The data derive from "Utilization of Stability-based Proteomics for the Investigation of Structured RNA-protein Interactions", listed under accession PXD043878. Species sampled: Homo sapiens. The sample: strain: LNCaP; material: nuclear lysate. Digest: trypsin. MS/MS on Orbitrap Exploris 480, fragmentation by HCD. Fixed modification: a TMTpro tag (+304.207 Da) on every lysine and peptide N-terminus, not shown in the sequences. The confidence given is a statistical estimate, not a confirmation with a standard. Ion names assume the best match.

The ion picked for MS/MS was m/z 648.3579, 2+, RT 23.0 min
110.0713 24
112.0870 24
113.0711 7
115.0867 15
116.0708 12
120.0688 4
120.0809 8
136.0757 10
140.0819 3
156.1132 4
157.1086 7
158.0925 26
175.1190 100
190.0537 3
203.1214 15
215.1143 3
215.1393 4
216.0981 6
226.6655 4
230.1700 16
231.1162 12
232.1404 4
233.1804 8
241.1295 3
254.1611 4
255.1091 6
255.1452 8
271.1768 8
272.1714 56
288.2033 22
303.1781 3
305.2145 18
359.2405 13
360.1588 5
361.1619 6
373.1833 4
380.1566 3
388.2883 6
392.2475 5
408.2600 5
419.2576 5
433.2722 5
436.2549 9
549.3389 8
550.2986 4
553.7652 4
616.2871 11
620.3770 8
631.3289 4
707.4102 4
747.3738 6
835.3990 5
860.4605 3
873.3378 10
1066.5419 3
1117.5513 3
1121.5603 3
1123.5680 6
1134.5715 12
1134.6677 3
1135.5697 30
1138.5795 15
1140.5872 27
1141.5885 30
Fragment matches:
- 112.09: immonium R-NH3
- 157.11: y_1-H2O
- 158.09: y_1-NH3
- 175.12: y_1
- 215.11: y_2-NH3
- 216.10: int(SAG)
- 232.14: y_2
- 303.18: y_3
- 305.21: cleaved tag
- 373.18: y_4-NH3
- 408.26: a_1
- 436.25: b_1
- 549.34: b_2
- 620.38: b_3
- 707.41: b_4
- 747.37: y_8
- 860.46: y_9
Best match: MLASQASAGR (confident)
Modifications: only the fixed ones
Precursor mass error: +1.9 ppm
Share of listed intensity explained: 33%
Bonds covered: 7 of 9
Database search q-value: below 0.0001
Protein match: Integrator complex subunit 1 (INTS1, Q8N201)
Species: Homo sapiens
Measured neutral mass: 1294.701 Da
Order not fixed by the main ion series: Q5-S7